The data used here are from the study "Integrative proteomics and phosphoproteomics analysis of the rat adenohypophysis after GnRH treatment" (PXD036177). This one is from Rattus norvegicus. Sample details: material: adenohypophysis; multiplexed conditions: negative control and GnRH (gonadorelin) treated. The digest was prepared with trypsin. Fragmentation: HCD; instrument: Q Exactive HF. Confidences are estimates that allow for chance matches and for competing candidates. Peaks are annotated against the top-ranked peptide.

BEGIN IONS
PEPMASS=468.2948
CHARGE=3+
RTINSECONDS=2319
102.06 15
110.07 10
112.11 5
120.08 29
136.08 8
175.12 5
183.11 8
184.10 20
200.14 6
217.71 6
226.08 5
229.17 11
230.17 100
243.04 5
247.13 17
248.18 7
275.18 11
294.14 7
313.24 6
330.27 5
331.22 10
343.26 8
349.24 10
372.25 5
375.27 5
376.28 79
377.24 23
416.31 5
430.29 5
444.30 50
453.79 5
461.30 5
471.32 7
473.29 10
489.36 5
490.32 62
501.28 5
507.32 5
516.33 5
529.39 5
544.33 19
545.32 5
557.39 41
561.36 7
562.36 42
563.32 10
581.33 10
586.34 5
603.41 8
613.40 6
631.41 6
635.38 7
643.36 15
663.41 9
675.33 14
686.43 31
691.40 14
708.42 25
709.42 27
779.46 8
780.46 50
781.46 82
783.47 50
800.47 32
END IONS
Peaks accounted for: {"y1 +K[TMT6plex]": 376.28, "y2 +N": 490.32, "y3 +L": 603.41, "b1 +[TMT6plex]-T": 331.22, "b2 +L": 444.30, "b3 +I": 557.39, "b4 +E": 686.43, "b5 +N": 800.47, "a2": 416.31, "a3": 529.39, "E immonium": 102.06, "intact tag": 230.17}
Peptide call: [TMT6plex]-TLIENLNK[TMT6plex]
P(correct): 99%
Calculated monoisotopic mass: 1401.8597 Da; Explained intensity: 39%; Bonds covered: 7 of 7; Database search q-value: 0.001; Precursor neutral mass: 1401.863 Da; Residues the ladder does not order: none